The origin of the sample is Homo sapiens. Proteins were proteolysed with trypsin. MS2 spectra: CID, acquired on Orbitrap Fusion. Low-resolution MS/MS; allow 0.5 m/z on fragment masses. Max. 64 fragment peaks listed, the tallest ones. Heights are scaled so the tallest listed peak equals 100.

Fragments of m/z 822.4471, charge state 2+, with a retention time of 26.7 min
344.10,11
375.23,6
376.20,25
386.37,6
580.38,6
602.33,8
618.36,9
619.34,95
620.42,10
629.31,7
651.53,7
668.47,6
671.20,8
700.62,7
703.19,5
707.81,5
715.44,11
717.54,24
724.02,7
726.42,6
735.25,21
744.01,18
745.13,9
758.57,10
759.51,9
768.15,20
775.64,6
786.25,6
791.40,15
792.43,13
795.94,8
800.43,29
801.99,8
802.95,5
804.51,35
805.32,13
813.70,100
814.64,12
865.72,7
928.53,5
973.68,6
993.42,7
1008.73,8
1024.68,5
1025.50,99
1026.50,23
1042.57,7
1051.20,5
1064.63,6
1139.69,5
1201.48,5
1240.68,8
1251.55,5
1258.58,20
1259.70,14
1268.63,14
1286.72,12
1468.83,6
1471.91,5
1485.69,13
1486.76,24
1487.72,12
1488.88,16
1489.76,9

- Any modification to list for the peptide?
  Yes, modified as follows: a TMT 6/10/11-plex tag on the N-terminus and a TMT 6/10/11-plex tag on K11.

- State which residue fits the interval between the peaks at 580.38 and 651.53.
  Gap of 71.15 observed, consistent with residue mass 71.04 for alanine (A).

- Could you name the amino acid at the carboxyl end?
  K = lysine.

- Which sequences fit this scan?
    [TMT6plex]-RGHAGTTDNEK[TMT6plex], 0.99

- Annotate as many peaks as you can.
  y1 376.20
b1 386.37
b3 580.38
y3-NH3 602.33
y3 619.34
y3 M+1 620.42
b4 651.53
b6-H2O 791.40
precursor-H2O++ 813.70
y7 993.42
b8 1025.50
b8 M+1 1026.50
y8 1064.63
b9 1139.69
y9 1201.48
b10-NH3 1251.55
y10 1258.58
y10 M+1 1259.70
b10 1268.63

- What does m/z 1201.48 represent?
  The signal at m/z 1201.48 corresponds to y9, namely the last 9 residues (HAGTTDNEK), charge 1+.

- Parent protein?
  Myosin light chain kinase, smooth muscle (MYLK, Q15746), residues 1079 to 1089.

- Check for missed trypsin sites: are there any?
  Count: 1. Location: after R1.